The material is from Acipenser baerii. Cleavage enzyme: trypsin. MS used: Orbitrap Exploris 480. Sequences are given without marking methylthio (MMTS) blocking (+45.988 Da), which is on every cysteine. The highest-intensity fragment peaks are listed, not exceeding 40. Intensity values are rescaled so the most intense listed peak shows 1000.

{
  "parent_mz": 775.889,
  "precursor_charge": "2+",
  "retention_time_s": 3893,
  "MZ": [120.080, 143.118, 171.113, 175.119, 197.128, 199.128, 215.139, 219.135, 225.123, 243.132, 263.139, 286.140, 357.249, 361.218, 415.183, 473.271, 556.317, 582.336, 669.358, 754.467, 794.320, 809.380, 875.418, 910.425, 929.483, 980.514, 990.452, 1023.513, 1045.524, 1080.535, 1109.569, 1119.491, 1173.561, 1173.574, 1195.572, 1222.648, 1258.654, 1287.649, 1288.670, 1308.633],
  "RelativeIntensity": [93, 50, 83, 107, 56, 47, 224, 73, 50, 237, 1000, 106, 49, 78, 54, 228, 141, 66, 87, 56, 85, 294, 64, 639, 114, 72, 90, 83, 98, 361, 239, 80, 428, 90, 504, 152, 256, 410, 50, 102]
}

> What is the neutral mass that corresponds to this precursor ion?
Neutral mass: 1549.763 Da; formula: (m/z − 1.00728) × 2.

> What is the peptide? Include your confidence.
1) ELIDGITGFEDSVR (firm)

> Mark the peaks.
175.119 = y1, 361.218 = y3, 809.380 = y7, 910.425 = y8, 1023.513 = y9, 1080.535 = y10, 1195.572 = y11, 1308.633 = y12, 243.132 = b2, 225.123 = b2-H2O, 215.139 = a2, 286.140 = int. IDG, 120.080 = imm. F

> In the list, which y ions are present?
y1, y3, y7, y8, y9, y10, y11 and y12.

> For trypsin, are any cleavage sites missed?
None were missed.

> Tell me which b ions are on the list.
b2.